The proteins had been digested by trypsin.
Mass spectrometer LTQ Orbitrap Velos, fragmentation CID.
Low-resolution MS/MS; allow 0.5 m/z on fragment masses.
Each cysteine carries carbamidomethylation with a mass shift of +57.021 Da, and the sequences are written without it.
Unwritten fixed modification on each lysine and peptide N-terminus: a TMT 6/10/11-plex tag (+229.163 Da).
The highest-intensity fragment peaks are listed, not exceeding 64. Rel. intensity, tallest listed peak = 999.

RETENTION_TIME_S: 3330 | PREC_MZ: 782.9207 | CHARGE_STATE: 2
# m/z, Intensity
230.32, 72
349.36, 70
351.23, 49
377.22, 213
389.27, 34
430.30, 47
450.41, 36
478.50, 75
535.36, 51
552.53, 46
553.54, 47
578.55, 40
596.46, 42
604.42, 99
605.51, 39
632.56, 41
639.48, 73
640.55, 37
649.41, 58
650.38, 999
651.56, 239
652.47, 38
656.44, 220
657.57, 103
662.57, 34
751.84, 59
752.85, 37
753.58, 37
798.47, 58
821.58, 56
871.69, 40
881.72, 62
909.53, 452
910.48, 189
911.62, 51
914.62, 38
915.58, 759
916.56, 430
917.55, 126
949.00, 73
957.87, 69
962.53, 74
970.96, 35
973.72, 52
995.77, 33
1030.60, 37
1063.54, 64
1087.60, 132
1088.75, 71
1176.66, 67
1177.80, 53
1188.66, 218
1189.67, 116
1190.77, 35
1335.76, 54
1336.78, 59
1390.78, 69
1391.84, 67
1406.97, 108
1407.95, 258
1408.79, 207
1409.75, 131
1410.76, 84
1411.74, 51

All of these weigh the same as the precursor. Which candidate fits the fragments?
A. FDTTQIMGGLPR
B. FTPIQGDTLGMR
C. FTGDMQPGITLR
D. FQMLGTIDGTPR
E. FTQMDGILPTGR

Answer: C

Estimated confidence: 99%
Fragment annotation:
389.27: y3
656.44: y6
915.58: y8
1030.60: y9
1087.60: y10
1188.66: y11
377.22: b1
535.36: b3
650.38: b4
909.53: b6
1063.54: b8
1176.66: b9
1390.78: b11
639.48: y6-NH3
349.36: a1
450.41: a2
640.55: y6-NH3 13C
651.56: b4 13C
657.57: y6 13C
910.48: b6 13C
916.56: y8 13C
1088.75: y10 13C
1177.80: b9 13C
1189.67: y11 13C
1391.84: b11 13C